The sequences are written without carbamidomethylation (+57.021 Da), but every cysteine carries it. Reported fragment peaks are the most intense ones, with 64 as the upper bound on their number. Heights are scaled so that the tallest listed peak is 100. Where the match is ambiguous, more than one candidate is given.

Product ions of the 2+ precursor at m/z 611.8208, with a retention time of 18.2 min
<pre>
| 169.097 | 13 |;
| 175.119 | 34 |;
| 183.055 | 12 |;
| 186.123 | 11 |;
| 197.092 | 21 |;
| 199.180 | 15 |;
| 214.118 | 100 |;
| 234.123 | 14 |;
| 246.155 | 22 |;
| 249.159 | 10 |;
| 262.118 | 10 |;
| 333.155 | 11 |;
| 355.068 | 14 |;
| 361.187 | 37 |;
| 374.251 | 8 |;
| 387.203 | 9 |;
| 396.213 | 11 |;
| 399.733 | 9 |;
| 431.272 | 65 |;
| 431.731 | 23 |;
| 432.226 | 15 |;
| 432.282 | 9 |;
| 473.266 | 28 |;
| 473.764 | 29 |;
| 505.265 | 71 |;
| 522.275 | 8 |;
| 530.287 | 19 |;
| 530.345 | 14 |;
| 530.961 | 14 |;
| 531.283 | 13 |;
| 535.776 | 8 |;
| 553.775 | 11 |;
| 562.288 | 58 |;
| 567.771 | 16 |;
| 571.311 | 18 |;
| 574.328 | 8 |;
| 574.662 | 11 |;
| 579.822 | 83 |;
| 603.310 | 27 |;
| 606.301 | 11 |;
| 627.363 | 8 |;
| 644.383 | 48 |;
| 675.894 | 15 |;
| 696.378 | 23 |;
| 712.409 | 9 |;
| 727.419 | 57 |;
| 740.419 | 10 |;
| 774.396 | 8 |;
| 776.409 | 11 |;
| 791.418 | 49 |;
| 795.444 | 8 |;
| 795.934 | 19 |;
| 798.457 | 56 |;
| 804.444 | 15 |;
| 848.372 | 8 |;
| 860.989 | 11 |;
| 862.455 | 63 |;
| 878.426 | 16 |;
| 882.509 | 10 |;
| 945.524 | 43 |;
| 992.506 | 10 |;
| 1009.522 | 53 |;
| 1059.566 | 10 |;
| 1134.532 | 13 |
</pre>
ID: VNFAM[Oxidation]NVGKAR
Match probability: 99%
Mods: oxidation on M5; Error: -1.5 ppm; Intensity explained: 76%; Cleavages seen: 10 of 10; Source protein: Pyruvate kinase PKM (PKM, P14618); Protein positions: 490-500; Organism: Homo sapiens
Peaks accounted for:
  175.119 y1
  186.123 a2
  197.092 b2-NH3
  214.118 b2
  234.123 internal NF-CO
  246.155 y2
  262.118 internal NF
  333.155 internal NFA
  361.187 b3
  374.251 y3
  396.213 y7^2
  399.733 y8-CH4SO^2
  431.272 y4
  431.731 y8^2
  432.226 b4
  473.266 y9-CH4SO^2
  473.764 y9-CH4SO^2 iso1
  505.265 y9^2
  530.287 y10-CH4SO^2
  530.345 y5
  553.775 y10-NH3^2
  562.288 y10^2
  579.822 precursor-CH4SO^2
  603.310 precursor-NH3^2
  644.383 y6
  727.419 y7-CH4SO
  774.396 y7-NH3
  791.418 y7
  798.457 y8-CH4SO
  862.455 y8
  945.524 y9-CH4SO
  992.506 y9-NH3
  1009.522 y9
  1059.566 y10-CH4SO

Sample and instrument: The specimen is from Homo sapiens. The proteins underwent trypsin digestion. MS2 fragmentation method: HCD.